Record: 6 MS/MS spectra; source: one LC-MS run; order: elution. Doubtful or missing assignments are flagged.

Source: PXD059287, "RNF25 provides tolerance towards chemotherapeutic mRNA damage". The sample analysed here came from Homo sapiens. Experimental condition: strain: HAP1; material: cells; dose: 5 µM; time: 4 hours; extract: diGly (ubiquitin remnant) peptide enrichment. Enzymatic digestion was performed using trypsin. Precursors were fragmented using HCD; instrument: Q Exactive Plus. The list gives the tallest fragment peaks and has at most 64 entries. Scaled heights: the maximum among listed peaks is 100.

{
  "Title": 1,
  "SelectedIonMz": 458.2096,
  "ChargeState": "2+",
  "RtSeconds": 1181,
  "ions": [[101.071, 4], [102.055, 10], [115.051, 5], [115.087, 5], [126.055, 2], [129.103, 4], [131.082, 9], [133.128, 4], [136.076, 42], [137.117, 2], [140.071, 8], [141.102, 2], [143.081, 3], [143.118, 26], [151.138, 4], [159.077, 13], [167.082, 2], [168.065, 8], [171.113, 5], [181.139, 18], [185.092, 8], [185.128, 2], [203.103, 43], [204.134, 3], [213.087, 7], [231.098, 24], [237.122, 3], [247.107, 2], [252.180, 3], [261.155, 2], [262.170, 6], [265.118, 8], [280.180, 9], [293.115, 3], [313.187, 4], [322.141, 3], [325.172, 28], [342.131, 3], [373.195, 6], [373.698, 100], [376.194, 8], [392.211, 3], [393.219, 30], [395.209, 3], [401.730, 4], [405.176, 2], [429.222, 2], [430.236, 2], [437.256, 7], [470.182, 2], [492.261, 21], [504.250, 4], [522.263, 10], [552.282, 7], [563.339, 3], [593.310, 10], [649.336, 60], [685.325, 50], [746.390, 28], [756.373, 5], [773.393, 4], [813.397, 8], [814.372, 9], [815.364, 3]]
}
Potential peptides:
1) TEYEPDR(+6) [secure]
Precursor mass error: -3.3 ppm
Peak annotations: 685.325 y5; 203.103 a2; 136.076 imm Y; 393.219 y3; 231.098 b2; 181.139 y1; 102.055 imm E; 522.263 y4; 814.372 y6; 376.194 y3-NH3; 213.087 b2-H2O; 504.250 y4-H2O; 342.131 EPD internal

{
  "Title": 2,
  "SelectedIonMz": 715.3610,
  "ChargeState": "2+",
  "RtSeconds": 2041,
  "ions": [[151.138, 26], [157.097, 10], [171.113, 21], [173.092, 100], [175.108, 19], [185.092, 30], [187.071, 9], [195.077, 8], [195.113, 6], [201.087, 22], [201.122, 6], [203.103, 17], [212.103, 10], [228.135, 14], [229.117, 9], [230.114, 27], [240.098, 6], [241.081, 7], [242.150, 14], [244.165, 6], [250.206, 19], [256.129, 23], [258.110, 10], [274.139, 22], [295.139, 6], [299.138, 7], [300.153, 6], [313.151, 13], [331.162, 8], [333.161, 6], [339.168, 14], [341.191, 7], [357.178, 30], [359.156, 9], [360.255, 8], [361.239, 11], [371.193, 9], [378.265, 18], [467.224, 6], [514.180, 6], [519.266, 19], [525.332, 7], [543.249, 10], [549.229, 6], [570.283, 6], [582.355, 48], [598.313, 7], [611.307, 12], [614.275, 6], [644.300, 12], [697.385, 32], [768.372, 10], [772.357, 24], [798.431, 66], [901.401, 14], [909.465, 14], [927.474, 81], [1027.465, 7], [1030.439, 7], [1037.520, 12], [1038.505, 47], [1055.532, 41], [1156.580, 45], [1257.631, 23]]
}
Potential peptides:
1) TATTQETDGFQVK(+4) [secure]
Precursor mass error: +2.8 ppm
Peak annotations: 173.092 b2; 927.474 y8; 798.431 y7; 582.355 y5; 1038.505 y9-NH3; 1156.580 y10; 1055.532 y9; 697.385 y6; 185.092 TT-H2O internal; 357.178 b4-H2O; 230.114 TQ internal; 151.138 y1; 1257.631 y11; 256.129 b3-H2O; 274.139 b3; 175.108 TT-CO internal; 519.266 y9-H2O++; 250.206 y2; 378.265 y3; 203.103 TT internal; 909.465 y8-H2O; 228.135 QV internal; 313.151 TTQ-H2O internal; 1037.520 y9-H2O; 361.239 y3-NH3; 258.110 QE internal; 212.103 TQ-H2O internal; 359.156 TQE internal; 360.255 y3-H2O; 331.162 TTQ internal; 525.332 y4; 240.098 QE-H2O internal; 614.275 b6-H2O; 570.283 y10-NH3++

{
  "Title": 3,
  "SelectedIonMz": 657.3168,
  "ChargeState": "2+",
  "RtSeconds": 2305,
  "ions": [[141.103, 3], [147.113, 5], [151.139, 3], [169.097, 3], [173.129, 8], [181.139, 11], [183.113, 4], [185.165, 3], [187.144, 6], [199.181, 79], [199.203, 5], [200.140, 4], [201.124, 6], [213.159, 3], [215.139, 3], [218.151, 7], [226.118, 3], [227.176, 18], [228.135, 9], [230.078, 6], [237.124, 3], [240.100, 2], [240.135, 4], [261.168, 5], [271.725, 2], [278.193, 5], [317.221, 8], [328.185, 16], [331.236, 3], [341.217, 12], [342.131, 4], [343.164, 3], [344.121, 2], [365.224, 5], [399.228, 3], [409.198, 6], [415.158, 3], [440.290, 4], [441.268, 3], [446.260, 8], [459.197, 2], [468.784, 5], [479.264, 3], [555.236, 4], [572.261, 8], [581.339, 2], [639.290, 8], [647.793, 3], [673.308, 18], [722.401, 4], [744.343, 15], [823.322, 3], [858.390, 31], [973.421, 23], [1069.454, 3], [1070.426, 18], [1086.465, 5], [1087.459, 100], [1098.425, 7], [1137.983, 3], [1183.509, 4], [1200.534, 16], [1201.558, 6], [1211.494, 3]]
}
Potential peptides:
1) IINDNATYC[+125.0477]R[+6.0201] [probable]
Peak annotations: 1087.459 y8; 199.181 a2; 858.390 y6; 973.421 y7; 1070.426 y8-NH3; 227.176 b2; 673.308 y4; 1200.534 y9; 744.343 y5; 341.217 b3; 181.139 y1; 228.135 IN internal; 572.261 y3; 409.198 y2; 230.078 ND internal; 555.236 y3-NH3; 1183.509 y9-NH3; 200.140 IN-CO internal; 1069.454 y8-H2O; 415.158 NDNA internal; 343.164 IND internal; 344.121 NDN internal

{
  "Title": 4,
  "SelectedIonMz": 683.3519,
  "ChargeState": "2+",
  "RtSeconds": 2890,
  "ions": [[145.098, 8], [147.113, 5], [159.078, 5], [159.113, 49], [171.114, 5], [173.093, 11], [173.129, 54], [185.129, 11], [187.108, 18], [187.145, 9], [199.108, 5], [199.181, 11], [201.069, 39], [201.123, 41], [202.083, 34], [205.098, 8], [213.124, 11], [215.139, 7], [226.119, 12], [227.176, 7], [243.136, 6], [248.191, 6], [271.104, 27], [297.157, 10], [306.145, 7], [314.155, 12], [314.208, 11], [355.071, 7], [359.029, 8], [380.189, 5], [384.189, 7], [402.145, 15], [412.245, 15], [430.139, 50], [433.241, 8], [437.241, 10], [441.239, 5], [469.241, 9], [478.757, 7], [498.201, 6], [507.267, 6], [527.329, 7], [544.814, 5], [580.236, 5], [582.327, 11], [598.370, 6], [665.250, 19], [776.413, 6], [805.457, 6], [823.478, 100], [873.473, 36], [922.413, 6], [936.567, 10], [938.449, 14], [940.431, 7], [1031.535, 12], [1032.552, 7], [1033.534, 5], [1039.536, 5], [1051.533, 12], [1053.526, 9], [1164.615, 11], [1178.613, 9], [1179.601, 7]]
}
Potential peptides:
1) SNC[+125.0477]IPQATALSK[+8.0142] [favoured]
Peak annotations: 823.478 y8; 430.139 b3; 202.083 b2; 402.145 a3; 412.245 y8++; 582.327 PQATAL internal; 1164.615 y10; 297.157 PQA internal; 936.567 y9; 469.241 PQATA internal; 940.431 b8; 527.329 y5; 922.413 b8-H2O; 598.370 y6; 805.457 y8-H2O

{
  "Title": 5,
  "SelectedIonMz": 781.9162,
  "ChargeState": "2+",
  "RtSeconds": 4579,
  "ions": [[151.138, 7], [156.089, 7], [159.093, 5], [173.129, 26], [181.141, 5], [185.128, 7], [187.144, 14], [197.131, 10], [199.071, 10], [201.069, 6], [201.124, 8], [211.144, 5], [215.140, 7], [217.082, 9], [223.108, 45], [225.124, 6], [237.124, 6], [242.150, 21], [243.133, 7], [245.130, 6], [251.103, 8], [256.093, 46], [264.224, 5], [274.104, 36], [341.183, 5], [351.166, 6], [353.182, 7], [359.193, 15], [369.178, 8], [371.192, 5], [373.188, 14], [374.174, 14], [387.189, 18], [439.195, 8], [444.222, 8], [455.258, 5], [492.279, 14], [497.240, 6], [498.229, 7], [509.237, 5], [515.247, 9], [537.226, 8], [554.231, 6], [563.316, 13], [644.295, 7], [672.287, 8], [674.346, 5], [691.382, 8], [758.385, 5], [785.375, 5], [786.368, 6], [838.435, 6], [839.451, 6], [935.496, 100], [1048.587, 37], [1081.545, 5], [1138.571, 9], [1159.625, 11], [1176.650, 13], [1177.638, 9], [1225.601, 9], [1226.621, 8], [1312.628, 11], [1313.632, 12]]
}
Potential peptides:
1) GSELQLPFQAC[+125.0477]LK[+4.0251] [probable]
Peak annotations: 935.496 y7; 256.093 b3-H2O; 1048.587 y8; 274.104 b3; 242.150 LQ internal; 387.189 b4; 359.193 a4; 492.279 y3; 373.188 PFQ internal; 1176.650 y9; 563.316 y4; 1159.625 y9-NH3; 199.071 SE-H2O internal; 515.247 b5; 217.082 SE internal; 444.222 PFQA internal; 691.382 y5; 672.287 PFQAC[+125.0477] internal; 369.178 b4-H2O; 151.138 y1; 353.182 ELQ-H2O internal; 215.140 EL-CO internal; 243.133 EL internal; 225.124 EL-H2O internal; 245.130 PF internal; 497.240 b5-H2O; 838.435 y6; 264.224 y2; 371.192 ELQ internal; 674.346 y5-NH3; 211.144 LP internal

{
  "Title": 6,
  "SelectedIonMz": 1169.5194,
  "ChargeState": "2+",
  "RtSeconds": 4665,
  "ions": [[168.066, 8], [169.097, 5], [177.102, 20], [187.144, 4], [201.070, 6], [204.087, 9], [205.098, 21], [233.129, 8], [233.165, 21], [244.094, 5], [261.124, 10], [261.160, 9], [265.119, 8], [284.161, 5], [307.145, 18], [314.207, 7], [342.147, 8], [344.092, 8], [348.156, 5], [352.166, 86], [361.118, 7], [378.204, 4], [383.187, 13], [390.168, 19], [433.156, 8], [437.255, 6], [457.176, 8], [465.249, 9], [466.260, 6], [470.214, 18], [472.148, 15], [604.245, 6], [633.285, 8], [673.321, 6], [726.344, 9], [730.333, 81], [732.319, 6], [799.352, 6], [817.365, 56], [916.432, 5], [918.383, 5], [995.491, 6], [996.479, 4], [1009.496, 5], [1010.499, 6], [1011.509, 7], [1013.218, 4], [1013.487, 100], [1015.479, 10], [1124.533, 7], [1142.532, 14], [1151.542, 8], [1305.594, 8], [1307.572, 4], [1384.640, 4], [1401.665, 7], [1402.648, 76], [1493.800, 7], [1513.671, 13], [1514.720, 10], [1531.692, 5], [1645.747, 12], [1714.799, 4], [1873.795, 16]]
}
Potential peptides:
1) GFFIC[+125.0477]DQPYEPVSPYSC[+125.0477]K[+8.0142] [probable]
Peak annotations: 1013.487 y8; 352.166 b3; 730.333 y5; 1402.648 y11; 817.365 y6; 205.098 b2; 233.165 FI-CO internal; 177.102 a2; 390.168 PYE internal; 470.214 y3; 1873.795 y14; 472.148 C[+125.0477]DQ internal; 1142.532 y9; 1513.671 y12-NH3; 383.187 y2; 1645.747 y13; 261.124 PY internal; 261.160 FI internal; 465.249 b4; 1305.594 y10; 342.147 IC[+125.0477] internal; 344.092 C[+125.0477]D internal; 633.285 y4; 457.176 IC[+125.0477]D internal; 233.129 PY-CO internal; 1124.533 y9-H2O; 673.321 PYEPVS internal; 604.245 FIC[+125.0477]D internal; 799.352 y6-H2O; 437.255 a4; 348.156 SPY internal; 284.161 PVS internal; 244.094 DQ internal; 916.432 y7; 918.383 b7-H2O; 1384.640 y11-H2O